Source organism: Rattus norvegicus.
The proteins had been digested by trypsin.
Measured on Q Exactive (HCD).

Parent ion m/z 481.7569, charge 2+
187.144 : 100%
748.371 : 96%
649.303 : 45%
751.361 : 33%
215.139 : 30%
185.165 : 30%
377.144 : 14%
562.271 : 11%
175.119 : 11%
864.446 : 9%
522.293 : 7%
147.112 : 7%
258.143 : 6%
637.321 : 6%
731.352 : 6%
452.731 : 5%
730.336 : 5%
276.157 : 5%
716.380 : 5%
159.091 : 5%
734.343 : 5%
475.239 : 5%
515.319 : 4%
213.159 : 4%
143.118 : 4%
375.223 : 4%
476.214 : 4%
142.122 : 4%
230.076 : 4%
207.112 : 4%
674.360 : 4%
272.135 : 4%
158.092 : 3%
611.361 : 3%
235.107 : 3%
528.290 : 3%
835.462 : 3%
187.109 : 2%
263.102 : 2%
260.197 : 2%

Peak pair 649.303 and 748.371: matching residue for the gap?
The difference is 99.068, which corresponds to valine (V), residue mass 99.068.

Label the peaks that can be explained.
175.119 y1 +R
475.239 y3 +WN
562.271 y4 +S
649.303 y5 +S
748.371 y6 +V
215.139 b2 +TI
158.092 y1-NH3
272.135 y2-NH3
731.352 y6-NH3
187.144 a2
185.165 IV-CO internal
187.109 VS internal
213.159 IV internal
159.091 W immonium

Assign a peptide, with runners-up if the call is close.
TIVSSWNR [high, 99%]

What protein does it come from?
Exosome complex component 10 (Exosc10, D4A1X2), residues 151 to 158.

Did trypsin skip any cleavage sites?
There are none.